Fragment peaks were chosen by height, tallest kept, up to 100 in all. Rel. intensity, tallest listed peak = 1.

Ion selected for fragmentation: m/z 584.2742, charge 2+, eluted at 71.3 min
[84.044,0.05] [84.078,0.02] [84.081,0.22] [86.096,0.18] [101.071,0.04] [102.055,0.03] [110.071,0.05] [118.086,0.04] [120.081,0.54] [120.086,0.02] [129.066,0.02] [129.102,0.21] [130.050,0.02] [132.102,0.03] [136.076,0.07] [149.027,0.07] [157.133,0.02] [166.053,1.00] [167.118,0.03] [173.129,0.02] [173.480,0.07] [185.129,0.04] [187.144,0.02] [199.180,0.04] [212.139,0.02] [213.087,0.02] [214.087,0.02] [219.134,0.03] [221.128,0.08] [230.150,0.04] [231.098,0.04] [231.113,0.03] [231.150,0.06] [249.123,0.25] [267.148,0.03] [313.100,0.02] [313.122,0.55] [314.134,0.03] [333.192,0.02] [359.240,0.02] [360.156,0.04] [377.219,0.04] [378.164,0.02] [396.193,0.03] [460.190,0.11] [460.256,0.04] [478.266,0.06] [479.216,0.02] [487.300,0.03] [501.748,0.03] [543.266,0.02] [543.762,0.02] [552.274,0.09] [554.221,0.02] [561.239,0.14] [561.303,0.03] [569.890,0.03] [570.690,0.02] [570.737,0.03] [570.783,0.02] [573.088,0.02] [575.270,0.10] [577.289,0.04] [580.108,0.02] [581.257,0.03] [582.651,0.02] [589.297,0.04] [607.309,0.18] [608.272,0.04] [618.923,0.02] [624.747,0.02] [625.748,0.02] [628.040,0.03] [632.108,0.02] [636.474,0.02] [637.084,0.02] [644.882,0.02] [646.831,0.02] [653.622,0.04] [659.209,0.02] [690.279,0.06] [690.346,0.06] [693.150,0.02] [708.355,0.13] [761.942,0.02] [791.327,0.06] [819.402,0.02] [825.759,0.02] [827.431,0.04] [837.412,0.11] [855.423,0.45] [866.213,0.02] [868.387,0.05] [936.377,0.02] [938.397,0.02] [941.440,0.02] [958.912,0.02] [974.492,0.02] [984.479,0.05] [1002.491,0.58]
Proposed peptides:
  KTFTETFFM[+15.9949], 99%
Modified residues: oxidation on M9
Monoisotopic mass: 1166.5318 Da
Precursor error: +1.8 ppm
Bonds covered: 7 of 8
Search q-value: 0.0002
From protein: Rab GTPase-activating protein 1-like (RABGAP1L, Q5R372)
Residues: 429-437
Residues whose order the peaks leave open: K1-T2
Peaks accounted for:
84.044 → immonium E-H2O
84.081 → immonium K-NH3
102.055 → immonium E
120.081 → immonium F
166.053 → y1
212.139 → b2-H2O
213.087 → int(TE-H2O)
230.150 → b2
231.098 → int(TE)
249.123 → y2-CH4SO
313.122 → y2
360.156 → int(FTE-H2O)
377.219 → b3
378.164 → int(FTE)
396.193 → y3-CH4SO
460.190 → y3
460.256 → b4-H2O
478.266 → b4
479.216 → int(TFTE)
501.748 → b8^2+
552.274 → precursor-CH4SO^2+
561.239 → y4
575.270 → precursor-H2O^2+
589.297 → b5-H2O
607.309 → b5
690.279 → y5
690.346 → b6-H2O
708.355 → b6
791.327 → y6
827.431 → a7
837.412 → b7-H2O
855.423 → b7
938.397 → y7
974.492 → a8
984.479 → b8-H2O
1002.491 → b8

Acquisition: Sample: Homo sapiens. The sample: run type: fraction series; strain: SK-N-MC expressing HLA-A*02:01; material: cells; health: Ewing sarcoma; treatment: interferon gamma; dose: 100 IU/mL; time: 24 h; extract: HLA class I peptides (bb7.2 immunoprecipitation); fraction: 1. There was no protease digestion in this experiment. MS/MS on Orbitrap Fusion, fragmentation by HCD.